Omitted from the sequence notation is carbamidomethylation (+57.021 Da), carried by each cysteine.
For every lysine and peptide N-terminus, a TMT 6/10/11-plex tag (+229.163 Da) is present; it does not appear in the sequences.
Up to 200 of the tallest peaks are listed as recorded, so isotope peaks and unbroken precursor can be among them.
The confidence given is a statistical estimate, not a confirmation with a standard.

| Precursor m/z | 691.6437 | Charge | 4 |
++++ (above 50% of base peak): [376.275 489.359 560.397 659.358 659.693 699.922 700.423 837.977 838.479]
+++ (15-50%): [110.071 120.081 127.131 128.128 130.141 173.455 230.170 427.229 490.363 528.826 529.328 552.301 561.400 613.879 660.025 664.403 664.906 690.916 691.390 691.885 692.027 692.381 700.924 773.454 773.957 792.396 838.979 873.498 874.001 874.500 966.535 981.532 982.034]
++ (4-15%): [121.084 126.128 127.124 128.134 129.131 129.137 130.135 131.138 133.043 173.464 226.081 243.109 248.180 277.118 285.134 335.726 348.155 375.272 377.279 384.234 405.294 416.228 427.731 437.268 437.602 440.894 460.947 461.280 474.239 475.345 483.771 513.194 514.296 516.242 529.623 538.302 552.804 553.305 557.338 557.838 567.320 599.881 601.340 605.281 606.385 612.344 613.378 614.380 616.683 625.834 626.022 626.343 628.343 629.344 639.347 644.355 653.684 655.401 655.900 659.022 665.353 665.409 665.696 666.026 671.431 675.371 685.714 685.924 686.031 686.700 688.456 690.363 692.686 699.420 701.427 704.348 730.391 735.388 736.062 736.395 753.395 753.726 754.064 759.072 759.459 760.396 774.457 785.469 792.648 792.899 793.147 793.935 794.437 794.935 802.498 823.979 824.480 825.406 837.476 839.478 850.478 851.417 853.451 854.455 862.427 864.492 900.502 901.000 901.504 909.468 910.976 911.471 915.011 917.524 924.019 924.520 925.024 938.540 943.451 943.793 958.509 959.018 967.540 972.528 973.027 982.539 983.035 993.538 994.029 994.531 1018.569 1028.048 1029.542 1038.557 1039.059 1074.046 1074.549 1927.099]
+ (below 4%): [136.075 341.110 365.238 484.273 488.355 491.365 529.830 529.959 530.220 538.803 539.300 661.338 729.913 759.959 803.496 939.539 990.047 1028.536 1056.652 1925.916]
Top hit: TVKGPDGLTAFEATDNQAIK, 0.99
PTMs: only the fixed ones
Theoretical neutral mass: 2762.5423 Da
Explained intensity: 55%
Protein match: Myotrophin (MTPN, P58546)
Location: 95-114
Species: Homo sapiens
What each peak is:
m/z 120.08: immonium F
m/z 121.08: immonium F iso1
m/z 126.13: reporter ion
m/z 127.12: reporter ion
m/z 127.13: reporter ion
m/z 128.13: reporter ion
m/z 128.13: reporter ion
m/z 129.13: reporter ion
m/z 129.14: reporter ion
m/z 130.14: reporter ion
m/z 130.14: reporter ion
m/z 131.14: reporter ion
m/z 230.17: intact tag
m/z 243.11: NQ internal
m/z 277.12: FE internal
m/z 348.16: AFE internal
m/z 376.28: y1
m/z 377.28: y1 iso1
m/z 427.23: NQAI internal
m/z 489.36: y2
m/z 490.36: y2 iso1
m/z 491.37: y2 iso2
m/z 528.83: b6²⁺
m/z 529.33: b6²⁺ iso1
m/z 529.83: b6²⁺ iso2
m/z 557.34: b7²⁺
m/z 557.84: b7²⁺ iso1
m/z 560.40: y3
m/z 561.40: y3 iso1
m/z 613.88: b8²⁺
m/z 614.38: b8²⁺ iso1
m/z 655.40: b9-H2O²⁺
m/z 655.90: b9-H2O²⁺ iso1
m/z 664.40: b9²⁺
m/z 664.91: b9²⁺ iso1
m/z 665.41: b9²⁺ iso2
m/z 671.43: y4-NH3
m/z 688.46: y4
m/z 699.92: b10²⁺
m/z 700.42: b10²⁺ iso1
m/z 700.92: b10²⁺ iso2
m/z 701.43: b10²⁺ iso3
m/z 760.40: y12-H2O²⁺
m/z 773.45: b11²⁺
m/z 773.96: b11²⁺ iso1
m/z 774.46: b11²⁺ iso2
m/z 785.47: y5-NH3
m/z 802.50: y5
m/z 803.50: y5 iso1
m/z 837.98: b12²⁺
m/z 838.48: b12²⁺ iso1
m/z 838.98: b12²⁺ iso2
m/z 839.48: b12²⁺ iso3
m/z 864.49: b13-H2O²⁺
m/z 873.50: b13²⁺
m/z 874.00: b13²⁺ iso1
m/z 874.50: b13²⁺ iso2
m/z 900.50: y6-NH3
m/z 915.01: b14-H2O²⁺
m/z 917.52: y6
m/z 924.02: b14²⁺
m/z 924.52: b14²⁺ iso1
m/z 925.02: b14²⁺ iso2
m/z 972.53: b15-H2O²⁺
m/z 973.03: b15-H2O²⁺ iso1
m/z 981.53: b15²⁺
m/z 982.03: b15²⁺ iso1
m/z 982.54: b15²⁺ iso2
m/z 983.04: b15²⁺ iso3
m/z 1018.57: y7
m/z 1029.54: b16-H2O²⁺
m/z 1038.56: b16²⁺
m/z 1039.06: b16²⁺ iso1
m/z 1056.65: b6

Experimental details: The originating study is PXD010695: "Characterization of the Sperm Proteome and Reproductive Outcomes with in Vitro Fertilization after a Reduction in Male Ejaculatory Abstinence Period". Sample: Homo sapiens. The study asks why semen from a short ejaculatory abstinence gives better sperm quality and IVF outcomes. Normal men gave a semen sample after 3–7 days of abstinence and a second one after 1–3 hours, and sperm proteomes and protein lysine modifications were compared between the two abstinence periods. Conditions of this sample: material: sperm from semen; clinical group: normal. Cleavage enzyme: trypsin. Which instrument and fragmentation? Orbitrap Fusion and HCD.